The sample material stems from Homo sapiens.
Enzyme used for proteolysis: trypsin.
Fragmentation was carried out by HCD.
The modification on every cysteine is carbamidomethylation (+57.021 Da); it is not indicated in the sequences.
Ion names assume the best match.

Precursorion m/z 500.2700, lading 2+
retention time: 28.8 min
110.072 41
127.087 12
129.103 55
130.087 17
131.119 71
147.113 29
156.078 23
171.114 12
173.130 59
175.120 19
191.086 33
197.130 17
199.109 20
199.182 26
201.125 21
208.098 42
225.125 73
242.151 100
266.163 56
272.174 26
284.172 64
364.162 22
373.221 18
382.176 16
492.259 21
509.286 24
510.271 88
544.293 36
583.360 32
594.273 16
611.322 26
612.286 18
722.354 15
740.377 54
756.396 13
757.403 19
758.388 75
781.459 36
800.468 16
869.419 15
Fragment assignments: imm H 110.072; y1-H2O 129.103; y1-NH3 130.087; y1 147.113; TP-CO internal 171.114; TP internal 199.109; b2-NH3 225.125; b2 242.151; y2-H2O 266.163; y2 284.172; PQ[+0.9840]H internal 364.162; y4-H2O 492.259; y4 510.271; y5 611.322; y6-H2O 740.377; y6 758.388; y7-NH3 869.419
Match: LQFTPQ[+0.9840]HK, probability 99%
Chemical formula: C46H70N12O13; Error: +6.9 ppm; Bonds covered: 5 of 7; Protein match: Fermitin family homolog 2 (FERMT2, Q96AC1); Precursor neutral mass: 998.525 Da; Order taken from the database: L1-Q2, P5-Q6